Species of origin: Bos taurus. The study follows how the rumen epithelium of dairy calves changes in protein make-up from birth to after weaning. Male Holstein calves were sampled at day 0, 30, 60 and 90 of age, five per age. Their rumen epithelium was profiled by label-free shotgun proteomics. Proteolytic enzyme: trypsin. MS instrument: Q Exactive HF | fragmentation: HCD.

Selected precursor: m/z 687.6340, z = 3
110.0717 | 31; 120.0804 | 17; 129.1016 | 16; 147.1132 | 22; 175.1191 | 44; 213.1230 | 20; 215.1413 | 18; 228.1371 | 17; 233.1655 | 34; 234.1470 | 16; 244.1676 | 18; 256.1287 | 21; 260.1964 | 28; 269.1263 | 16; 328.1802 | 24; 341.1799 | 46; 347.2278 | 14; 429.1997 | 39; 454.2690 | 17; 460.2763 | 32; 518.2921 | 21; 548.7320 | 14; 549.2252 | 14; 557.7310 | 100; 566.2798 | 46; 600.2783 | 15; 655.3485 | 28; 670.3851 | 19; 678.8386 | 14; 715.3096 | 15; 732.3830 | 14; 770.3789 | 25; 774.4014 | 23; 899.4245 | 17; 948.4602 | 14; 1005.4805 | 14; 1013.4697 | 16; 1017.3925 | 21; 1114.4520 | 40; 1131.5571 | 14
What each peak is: 175.12 y1+, 518.29 y4+, 655.35 y5+, 328.18 y5++, 770.38 y6+, 899.42 y7+, 1013.47 y8+, 110.07 imm H, 120.08 imm F
Rank 1: MTNHC[+57.0215]VFSANEDHETIR
Confidence: good
Formula: C84H129N27O30S2
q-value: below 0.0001
Observed mass: 2059.880 Da
Stretches of unproven order: M1-A9, E14-I16